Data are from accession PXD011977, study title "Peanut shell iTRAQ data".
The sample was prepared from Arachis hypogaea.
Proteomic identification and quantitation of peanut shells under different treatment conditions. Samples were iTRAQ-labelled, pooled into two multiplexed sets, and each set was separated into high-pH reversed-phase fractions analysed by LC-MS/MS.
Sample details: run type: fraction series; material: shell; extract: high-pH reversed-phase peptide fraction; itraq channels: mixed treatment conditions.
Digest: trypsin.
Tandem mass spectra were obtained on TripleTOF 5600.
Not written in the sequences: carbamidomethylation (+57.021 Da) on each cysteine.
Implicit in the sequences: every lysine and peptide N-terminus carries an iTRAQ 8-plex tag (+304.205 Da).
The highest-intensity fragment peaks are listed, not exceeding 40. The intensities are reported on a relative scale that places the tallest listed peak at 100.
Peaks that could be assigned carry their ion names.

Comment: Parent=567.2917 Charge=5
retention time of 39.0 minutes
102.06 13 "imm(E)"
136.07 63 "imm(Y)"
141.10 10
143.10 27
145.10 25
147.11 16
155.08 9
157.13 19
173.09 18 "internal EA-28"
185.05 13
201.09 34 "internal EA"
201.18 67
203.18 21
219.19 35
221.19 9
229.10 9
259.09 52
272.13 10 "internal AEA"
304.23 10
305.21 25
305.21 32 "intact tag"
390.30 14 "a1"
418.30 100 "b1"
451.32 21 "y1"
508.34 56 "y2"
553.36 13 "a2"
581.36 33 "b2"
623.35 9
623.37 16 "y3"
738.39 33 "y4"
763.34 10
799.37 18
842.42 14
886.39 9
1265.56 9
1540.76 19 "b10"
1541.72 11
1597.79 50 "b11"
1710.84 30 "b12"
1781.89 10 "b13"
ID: LYMEARPMEDGLAEAIDDGK
Confidence: 99%
PTMs: only the fixed ones
Chemical formula: C108[13C]14H198N30[15N]2O40S2
Theoretical neutral mass: 2831.4295 Da
Precursor error: -2.6 ppm
Intensity explained: 57%
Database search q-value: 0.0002
Order not shown by the fragments: M3-D10, E14-I16